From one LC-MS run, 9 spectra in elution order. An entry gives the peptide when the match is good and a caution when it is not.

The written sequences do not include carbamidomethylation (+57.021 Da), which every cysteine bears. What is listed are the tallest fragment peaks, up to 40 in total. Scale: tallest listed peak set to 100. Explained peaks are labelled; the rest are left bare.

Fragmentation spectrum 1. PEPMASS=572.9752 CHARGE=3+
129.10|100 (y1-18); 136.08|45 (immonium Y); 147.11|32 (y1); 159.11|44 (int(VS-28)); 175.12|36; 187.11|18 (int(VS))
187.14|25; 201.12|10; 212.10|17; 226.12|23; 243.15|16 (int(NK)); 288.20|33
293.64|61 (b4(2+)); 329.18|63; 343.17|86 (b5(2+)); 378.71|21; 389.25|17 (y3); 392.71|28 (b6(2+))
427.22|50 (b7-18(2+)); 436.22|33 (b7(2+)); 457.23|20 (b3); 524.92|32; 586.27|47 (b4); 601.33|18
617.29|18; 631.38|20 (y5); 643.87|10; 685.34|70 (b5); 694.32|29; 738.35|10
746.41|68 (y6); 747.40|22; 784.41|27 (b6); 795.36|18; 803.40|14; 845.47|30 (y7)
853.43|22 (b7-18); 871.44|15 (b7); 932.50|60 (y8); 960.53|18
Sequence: YRHEVVSVDEINKK at M+1
Estimated confidence: 0.99
Protein match: Phenylalanine--tRNA ligase beta subunit (NEMVEDRAFT_v1g188942, A7SEN4)
Protein positions: 297-310
Species: Nematostella vectensis
Neutral mass: 1715.904 Da (M+1 peak)

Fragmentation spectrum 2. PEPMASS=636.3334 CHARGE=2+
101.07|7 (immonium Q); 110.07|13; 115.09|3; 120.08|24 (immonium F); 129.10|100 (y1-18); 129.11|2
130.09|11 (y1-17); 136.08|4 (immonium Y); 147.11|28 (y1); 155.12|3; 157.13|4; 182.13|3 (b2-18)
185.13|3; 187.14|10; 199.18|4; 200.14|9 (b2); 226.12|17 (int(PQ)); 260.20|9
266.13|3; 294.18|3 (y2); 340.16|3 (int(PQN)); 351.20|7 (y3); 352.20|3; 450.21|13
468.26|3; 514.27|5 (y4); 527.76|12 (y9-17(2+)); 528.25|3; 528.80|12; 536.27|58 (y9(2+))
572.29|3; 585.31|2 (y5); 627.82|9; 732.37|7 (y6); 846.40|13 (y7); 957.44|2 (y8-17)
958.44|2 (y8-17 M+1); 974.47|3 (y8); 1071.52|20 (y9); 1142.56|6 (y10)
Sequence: KAPQNFAYGFK at M+1
Estimated confidence: 0.99
Protein match: 26S proteasome regulatory subunit RPN3 (NEMVEDRAFT_v1g233482, A7SQQ7)
Protein positions: 277-287
Species: Nematostella vectensis
Neutral mass: 1270.652 Da (M+1 peak)

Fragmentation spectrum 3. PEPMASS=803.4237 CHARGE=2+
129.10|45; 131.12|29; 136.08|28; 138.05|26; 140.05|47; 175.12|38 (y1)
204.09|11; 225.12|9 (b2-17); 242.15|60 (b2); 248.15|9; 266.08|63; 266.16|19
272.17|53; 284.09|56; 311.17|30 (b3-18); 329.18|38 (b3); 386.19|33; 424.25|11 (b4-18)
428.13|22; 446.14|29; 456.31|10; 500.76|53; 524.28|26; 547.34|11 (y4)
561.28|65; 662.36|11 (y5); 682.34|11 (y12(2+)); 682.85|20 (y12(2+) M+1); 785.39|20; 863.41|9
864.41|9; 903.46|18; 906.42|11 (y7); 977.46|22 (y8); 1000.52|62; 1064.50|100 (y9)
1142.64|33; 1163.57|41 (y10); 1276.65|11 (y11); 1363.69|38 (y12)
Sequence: LQSLVSAEDDKMLR at M+1
Estimated confidence: 0.99
Protein match: UCH37-like C-terminal domain-containing protein (NEMVEDRAFT_v1g244748, A7SEQ2)
Protein positions: 83-96
Species: Nematostella vectensis
Neutral mass: 1604.833 Da (M+1 peak)

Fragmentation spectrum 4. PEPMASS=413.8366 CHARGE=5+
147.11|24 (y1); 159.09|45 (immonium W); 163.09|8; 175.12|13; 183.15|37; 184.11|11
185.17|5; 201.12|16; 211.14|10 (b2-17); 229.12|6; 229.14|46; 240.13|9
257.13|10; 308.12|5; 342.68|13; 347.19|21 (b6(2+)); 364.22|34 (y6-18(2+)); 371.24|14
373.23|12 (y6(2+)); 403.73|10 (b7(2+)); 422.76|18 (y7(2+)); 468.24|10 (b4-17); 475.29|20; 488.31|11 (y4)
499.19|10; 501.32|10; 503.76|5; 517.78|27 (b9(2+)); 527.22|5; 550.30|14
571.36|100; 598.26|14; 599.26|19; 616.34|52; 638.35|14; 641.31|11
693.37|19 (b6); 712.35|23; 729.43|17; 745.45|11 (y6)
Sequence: KVEQAHIIDWVEKEVIK at M+1
Estimated confidence: 0.90
Protein match: ATP synthase subunit b (NEMVEDRAFT_v1g203782, A7RXX3)
Protein positions: 201-217
Species: Nematostella vectensis
Neutral mass: 2064.147 Da (M+1 peak)

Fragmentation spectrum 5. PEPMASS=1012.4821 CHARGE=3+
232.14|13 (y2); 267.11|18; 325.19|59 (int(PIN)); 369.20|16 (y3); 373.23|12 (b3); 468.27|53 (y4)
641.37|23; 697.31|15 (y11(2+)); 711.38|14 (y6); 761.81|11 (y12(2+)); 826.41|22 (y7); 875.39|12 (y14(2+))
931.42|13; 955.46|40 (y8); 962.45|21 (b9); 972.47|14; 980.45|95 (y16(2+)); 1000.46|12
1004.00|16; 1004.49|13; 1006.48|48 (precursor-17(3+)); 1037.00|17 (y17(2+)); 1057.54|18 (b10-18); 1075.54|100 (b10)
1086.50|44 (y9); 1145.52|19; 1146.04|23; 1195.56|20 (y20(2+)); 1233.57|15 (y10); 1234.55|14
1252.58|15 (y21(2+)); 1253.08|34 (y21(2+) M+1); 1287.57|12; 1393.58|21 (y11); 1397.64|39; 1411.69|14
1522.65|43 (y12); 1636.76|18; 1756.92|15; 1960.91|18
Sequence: KLMSANTSEIPINIECFMEDKDVHGR at M+1
Estimated confidence: 0.99
Protein match: Uncharacterized protein (NEMVEDRAFT_v1g233881, A7RFJ9)
Protein positions: 273-298
Species: Nematostella vectensis
Neutral mass: 3034.424 Da (M+1 peak)

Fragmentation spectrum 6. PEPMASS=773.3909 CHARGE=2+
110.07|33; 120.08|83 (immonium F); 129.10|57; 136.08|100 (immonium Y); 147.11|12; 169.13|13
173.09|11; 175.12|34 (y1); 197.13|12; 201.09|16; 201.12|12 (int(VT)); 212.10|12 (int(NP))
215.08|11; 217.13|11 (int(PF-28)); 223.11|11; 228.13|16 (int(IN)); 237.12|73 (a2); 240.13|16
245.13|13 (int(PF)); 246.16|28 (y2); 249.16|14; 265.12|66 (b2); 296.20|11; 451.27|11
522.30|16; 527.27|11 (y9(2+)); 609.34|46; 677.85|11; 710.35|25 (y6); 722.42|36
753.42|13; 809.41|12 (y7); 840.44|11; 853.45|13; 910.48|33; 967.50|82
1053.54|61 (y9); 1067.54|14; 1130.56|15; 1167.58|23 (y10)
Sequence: TYINPFVTFTDAR at M+1
Estimated confidence: 0.99
Protein match: Protein transport protein SEC24 (NEMVEDRAFT_v1g142809, A7T276)
Protein positions: 92-104
Species: Nematostella vectensis
Neutral mass: 1544.767 Da (M+1 peak)

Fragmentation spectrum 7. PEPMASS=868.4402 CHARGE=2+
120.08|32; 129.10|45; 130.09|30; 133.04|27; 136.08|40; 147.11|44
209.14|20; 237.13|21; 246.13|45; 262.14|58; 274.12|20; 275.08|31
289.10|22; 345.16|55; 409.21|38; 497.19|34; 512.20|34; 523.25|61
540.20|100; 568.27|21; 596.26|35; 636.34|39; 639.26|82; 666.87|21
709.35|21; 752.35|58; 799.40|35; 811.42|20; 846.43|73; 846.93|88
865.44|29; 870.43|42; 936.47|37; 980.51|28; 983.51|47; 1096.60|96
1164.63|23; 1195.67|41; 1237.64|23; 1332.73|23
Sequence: no confident match
Neutral mass: 1734.866 Da

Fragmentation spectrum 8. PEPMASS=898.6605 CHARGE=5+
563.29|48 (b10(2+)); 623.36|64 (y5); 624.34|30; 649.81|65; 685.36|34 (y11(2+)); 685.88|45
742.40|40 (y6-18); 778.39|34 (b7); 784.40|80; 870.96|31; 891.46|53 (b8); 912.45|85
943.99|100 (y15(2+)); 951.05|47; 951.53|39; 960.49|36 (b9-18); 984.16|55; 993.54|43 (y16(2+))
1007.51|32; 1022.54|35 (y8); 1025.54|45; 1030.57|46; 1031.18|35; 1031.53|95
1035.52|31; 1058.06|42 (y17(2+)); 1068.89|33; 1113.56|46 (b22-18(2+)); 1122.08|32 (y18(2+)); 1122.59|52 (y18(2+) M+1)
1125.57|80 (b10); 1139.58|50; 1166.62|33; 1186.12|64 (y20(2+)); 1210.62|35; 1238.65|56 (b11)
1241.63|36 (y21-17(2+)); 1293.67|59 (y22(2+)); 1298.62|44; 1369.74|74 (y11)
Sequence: LPEHFGPLSFIFTGSGNVSQGAQEVFQELPHLYVHPHELK at M+3
Estimated confidence: 0.85
Protein match: Uncharacterized protein (NEMVEDRAFT_v1g235305, A7SDG1)
Protein positions: 185-224
Species: Nematostella vectensis
Neutral mass: 4488.266 Da (M+3 peak)

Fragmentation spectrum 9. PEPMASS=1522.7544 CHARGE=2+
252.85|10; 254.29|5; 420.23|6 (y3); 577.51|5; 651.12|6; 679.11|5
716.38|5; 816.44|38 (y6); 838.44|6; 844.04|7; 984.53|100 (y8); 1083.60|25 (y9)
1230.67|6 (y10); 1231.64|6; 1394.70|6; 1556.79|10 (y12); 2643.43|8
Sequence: IVTSSYTDLQDYTYYFVPAPWLCIK at M+1
Estimated confidence: 0.90
Protein match: AP-2 complex subunit alpha (NEMVEDRAFT_v1g236331, A7RH33)
Protein positions: 235-259
Species: Nematostella vectensis
Neutral mass: 3043.494 Da (M+1 peak)

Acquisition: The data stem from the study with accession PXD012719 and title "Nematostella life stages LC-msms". The sample derives from Nematostella vectensis. Proteolysis: trypsin. Fragmentation by HCD; spectra measured on Q Exactive.